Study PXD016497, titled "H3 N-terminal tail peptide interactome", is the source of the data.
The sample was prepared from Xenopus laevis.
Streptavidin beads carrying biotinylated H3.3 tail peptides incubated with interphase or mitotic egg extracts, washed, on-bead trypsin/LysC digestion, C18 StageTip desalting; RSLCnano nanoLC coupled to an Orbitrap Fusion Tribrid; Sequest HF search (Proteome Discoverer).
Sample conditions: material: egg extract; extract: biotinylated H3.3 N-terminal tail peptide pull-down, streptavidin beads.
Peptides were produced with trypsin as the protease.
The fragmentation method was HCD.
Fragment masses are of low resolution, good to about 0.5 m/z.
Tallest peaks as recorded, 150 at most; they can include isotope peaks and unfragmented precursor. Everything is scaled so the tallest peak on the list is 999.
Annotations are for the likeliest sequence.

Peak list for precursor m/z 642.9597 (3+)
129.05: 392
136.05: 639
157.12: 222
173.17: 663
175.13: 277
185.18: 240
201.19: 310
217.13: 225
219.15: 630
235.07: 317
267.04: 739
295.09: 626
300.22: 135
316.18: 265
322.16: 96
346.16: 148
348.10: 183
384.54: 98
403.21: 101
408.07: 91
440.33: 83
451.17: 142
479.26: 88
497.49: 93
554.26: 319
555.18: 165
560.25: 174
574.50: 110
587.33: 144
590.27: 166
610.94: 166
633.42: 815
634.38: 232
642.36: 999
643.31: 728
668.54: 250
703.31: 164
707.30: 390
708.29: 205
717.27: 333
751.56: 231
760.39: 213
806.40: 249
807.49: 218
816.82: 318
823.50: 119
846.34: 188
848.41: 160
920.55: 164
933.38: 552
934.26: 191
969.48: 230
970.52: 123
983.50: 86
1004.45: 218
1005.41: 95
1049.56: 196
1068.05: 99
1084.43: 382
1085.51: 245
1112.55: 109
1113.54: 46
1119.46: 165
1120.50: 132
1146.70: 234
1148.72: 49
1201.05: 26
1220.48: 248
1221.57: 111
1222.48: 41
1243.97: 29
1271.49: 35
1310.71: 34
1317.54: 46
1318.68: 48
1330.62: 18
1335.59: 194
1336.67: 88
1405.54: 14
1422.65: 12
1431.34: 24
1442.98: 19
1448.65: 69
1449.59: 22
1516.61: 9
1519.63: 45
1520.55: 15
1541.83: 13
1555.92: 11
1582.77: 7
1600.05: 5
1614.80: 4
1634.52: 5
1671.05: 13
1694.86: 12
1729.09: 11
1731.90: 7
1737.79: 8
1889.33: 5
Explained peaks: 175.13: y1, 440.33: y3, 554.26: y5, 717.27: y6, 846.34: y7, 933.38: y8, 1004.45: y9, 1119.46: y10, 560.25: y10++, 1220.48: y11, 610.94: y11++, 1335.59: y12, 668.54: y12++, 1448.65: y13, 1519.63: y14, 760.39: y14++, 816.82: y15++, 295.09: b2, 408.07: b3, 707.30: b6, 157.12: y1-H2O, 1317.54: y12-H2O, 751.56: y14-H2O++, 267.04: a2, 451.17: a4, 479.26: b4 or y4-H2O, 136.05: Y immonium, 708.29: b6 isotope, 934.26: y8 isotope, 1005.41: y9 isotope, 1120.50: y10 isotope, 1221.57: y11 isotope, 1336.67: y12 isotope, 1449.59: y13 isotope, 1520.55: y14 isotope
Possible peptides:
* YMIALDTDASEYGGHQR, 99%
Modified residues: none
Elemental formula: C82H123N23O29S
Precursor error: -0.3 ppm
Explained intensity: 43%
Protein match: 1,4-alpha-glucan-branching enzyme (gbe1.L, Q6DFJ1)
Location: 633-649
Species: Xenopus laevis
Order not fixed by the main ion series: Y1-M2, H15-Q16